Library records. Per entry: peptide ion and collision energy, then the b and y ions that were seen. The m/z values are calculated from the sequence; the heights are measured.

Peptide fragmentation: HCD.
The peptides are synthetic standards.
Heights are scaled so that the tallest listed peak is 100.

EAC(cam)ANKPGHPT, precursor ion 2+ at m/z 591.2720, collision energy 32
201.09 6 b2+
217.12 100 y2+
361.12 11 b3+
491.23 17 y9++
508.25 33 y5+
526.75 5 y10++
531.74 7 b10++
636.35 8 y6+
750.39 18 y7+
821.43 16 y8+
965.43 23 b9+
981.46 11 y9+

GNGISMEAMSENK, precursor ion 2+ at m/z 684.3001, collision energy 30
147.11 5 y1+
172.07 15 b2+
229.09 44 b3+
261.16 12 y2+
340.16 1 y6++
342.18 5 b4+
390.20 4 y3+
477.23 24 y4+
513.72 1 y9++
608.27 14 y5+
679.31 23 y6+
808.35 28 y7+
939.39 22 y8+
1026.42 100 y9+
1139.51 4 y10+
1196.53 8 y11+

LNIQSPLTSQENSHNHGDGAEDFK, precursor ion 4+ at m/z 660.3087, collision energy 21
147.11 2 y1+
228.13 94 b2+
294.18 28 y2+
341.22 26 b3+
409.21 1 y3+
469.28 8 b4+
476.54 1 y13+++
556.31 6 b5+
591.25 4 y16+++
619.97 1 b17+++
624.93 6 y17+++
653.36 1 b6+
657.28 2 y12++
658.31 1 b18+++
662.62 2 y18+++
666.31 3 y6+
694.98 45 y19+++
700.99 1 b20+++
714.30 6 y13++
723.99 100 y20+++
766.45 2 b7+
766.67 58 y21+++
778.82 8 y14++
781.34 1 y7+
782.35 12 b22+++
804.37 64 y22+++
831.37 2 b23+++
838.36 2 y8+
842.38 14 y23+++
842.85 3 y15++
867.49 1 b8+
886.37 11 y16++
936.89 10 y17++
993.43 2 y18++
1041.96 14 y19++
1085.48 15 y20++
1149.50 3 y21++

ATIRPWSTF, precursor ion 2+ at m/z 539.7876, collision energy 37
166.09 100 y1+
173.09 17 b2+
267.13 30 y2+
406.72 2 b7++
442.28 48 b4+
457.25 1 b8++
539.33 4 b5+
637.30 4 y5+
725.41 26 b6+
793.40 13 y6+
812.44 28 b7+
906.48 26 y7+
913.49 18 b8+
1007.53 4 y8+

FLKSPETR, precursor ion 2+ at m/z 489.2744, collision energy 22
175.12 10 y1+
261.16 29 b2+
276.17 43 y2+
359.20 100 y6++
389.25 15 b3+
415.74 18 y7++
476.29 19 b4+
502.26 39 y4+
589.29 87 y5+
702.38 31 b6+
717.39 75 y6+

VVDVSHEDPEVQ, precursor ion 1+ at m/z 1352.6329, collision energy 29
147.08 1 y1+
199.14 1 b2+
246.14 1 y2+
314.17 3 b3+
413.24 2 b4+
472.24 8 y4+
500.27 2 b5+
587.27 2 y5+
637.33 14 b6+
716.31 1 y6+
766.37 36 b7+
853.37 16 y7+
881.40 100 b8+
940.40 11 y8+
978.45 2 b9+
1039.47 7 y9+
1107.50 22 b10+
1154.50 5 y10+
1206.56 39 b11+
1253.56 1 y11+

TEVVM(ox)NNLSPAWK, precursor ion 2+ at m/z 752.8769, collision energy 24
147.11 15 y1+
231.10 70 b2+
330.17 67 b3+
333.19 18 y2+
404.23 4 y3+
429.23 20 b4+
501.28 100 y4+
538.76 14 y9++
576.27 8 b5+
588.31 53 y5+
637.83 35 y11++
690.31 3 b6+
701.40 15 y6+
702.35 1 y12++
804.36 5 b7+
815.44 13 y7+
917.44 9 b8+
929.48 35 y8+
1004.47 12 b9+
1076.52 51 y9+
1101.52 1 b10+
1172.56 4 b11+
1175.59 35 y10+
1274.66 14 y11+
1358.64 3 b12+